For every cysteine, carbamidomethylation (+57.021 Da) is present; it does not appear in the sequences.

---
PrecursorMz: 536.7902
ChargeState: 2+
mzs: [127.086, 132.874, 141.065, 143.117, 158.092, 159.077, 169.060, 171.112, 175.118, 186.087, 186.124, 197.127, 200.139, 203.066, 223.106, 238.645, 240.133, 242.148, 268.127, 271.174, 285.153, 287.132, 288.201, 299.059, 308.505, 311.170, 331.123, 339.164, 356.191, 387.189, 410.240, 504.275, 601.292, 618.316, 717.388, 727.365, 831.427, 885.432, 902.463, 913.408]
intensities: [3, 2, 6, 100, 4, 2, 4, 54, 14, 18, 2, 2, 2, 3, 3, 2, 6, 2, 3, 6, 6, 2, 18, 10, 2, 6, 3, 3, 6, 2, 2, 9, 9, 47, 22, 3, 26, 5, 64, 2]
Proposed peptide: AVANVNSEIR
Probability correct: 0.99
Other candidates: none in contention
PTMs: none
Elemental formula: C44H77N15O16
Calculated monoisotopic mass: 1071.5673 Da
Share of listed intensity explained: 86%
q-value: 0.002
Measured neutral mass: 1071.566 Da
Fragment matches:
143.12 a2
902.46 y8
171.11 b2
618.32 y5
831.43 y7
717.39 y6
186.09 internal AN
288.20 y2
175.12 y1
601.29 y5-17
504.28 y4
285.15 internal VAN
356.19 b4
271.17 y2-17
885.43 y8-17
158.09 y1-17
339.16 b4-17
331.12 internal NSE
242.15 b3

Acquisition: Digestion protease: trypsin. The mass spectrometer used for acquisition was Q Exactive. Peaks come from MaxQuant's processed lists, in which most multiply charged fragments are given as 1+.